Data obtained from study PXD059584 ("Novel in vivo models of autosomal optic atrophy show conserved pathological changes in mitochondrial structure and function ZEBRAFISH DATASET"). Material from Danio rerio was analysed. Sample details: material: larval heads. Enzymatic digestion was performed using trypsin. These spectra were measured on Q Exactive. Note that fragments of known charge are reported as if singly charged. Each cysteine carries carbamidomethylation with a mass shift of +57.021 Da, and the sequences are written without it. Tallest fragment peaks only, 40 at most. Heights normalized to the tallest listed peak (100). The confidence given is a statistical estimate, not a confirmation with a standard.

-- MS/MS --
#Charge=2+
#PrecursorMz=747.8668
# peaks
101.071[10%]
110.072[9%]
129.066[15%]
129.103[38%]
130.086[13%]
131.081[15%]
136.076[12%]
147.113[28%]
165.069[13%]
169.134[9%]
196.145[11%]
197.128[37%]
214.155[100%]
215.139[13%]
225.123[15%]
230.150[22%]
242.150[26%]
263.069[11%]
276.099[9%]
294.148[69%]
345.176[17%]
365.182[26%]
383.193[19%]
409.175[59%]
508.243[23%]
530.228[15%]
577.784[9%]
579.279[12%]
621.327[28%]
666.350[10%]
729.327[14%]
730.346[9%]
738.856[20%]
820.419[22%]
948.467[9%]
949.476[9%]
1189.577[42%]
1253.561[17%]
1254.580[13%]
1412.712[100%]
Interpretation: QIGTM[+15.9949]QAQLVDM[+15.9949]K
Estimated probability: 99%
Lower-ranked matches: none
Calculated mass: 1493.7218 Da | Precursor mass error: -1.8 ppm | Intensity explained: 59% | Protein match: Myosin-9 isoform X1 (myh9b, A0AC58J082) | Taxon: Danio rerio | Measured neutral mass: 1493.719 Da | Order taken from the database: Q1-I2, G3-Q6, A7-Q8
Peak labels: 101.071: a1 | 129.103: y1-H2O | 130.086: y1-NH3 | 147.113: y1 | 214.155: a2 | 225.123: b2-NH3 | 230.150: y2-CH4SO | 242.150: b2 | 263.069: internal-DM[+15.9949] | 276.099: internal-M[+15.9949]Q | 294.148: y2 | 345.176: y3-CH4SO | 383.193: b4-NH3 | 409.175: y3 | 508.243: y4 | 530.228: b5-NH3 | 621.327: y5 | 729.327: b7-NH3 | 738.856: parent-H2O++ | 820.419: y7